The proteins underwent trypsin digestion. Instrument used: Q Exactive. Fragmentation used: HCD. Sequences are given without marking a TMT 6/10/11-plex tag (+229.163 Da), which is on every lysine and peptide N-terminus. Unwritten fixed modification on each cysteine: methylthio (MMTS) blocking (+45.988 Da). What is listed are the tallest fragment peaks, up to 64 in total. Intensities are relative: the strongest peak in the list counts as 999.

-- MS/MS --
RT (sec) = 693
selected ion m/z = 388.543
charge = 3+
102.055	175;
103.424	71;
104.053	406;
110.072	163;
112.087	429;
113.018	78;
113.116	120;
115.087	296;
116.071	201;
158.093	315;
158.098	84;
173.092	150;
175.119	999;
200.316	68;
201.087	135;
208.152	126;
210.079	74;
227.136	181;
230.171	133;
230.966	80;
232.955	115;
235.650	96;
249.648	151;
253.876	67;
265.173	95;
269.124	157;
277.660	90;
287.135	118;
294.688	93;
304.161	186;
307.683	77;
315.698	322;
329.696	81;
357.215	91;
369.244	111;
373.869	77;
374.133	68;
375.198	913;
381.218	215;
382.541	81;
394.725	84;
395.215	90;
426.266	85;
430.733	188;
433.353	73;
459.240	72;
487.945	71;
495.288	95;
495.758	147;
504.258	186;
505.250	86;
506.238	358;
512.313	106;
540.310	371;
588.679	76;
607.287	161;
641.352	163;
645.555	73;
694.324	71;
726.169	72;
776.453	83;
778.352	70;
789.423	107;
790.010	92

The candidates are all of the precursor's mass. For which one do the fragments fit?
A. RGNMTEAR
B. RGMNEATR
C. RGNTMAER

Chosen: C (RGNTMAER). Matched b and y ions: 6 for A, 2 for B and 10 for C.

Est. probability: 0.99
Assigned peaks: y1 = 175.119; y3 = 375.198; immonium R-NH3 = 112.087; immonium M = 104.053; b3-NH3 = 540.310; y4 = 506.238; y1-NH3 = 158.093; b6^2+ = 430.733; y2 = 304.161; immonium E = 102.055; b4-NH3 = 641.352; y5 = 607.287; int. AE-CO = 173.092; int. AE = 201.087; tag ion = 230.171; y2-NH3 = 287.135; b5 = 789.423; b5^2+ = 395.215; b2-NH3 = 426.266; b4^2+ = 329.696; precursor-H2O^3+ = 382.541; y7 = 778.352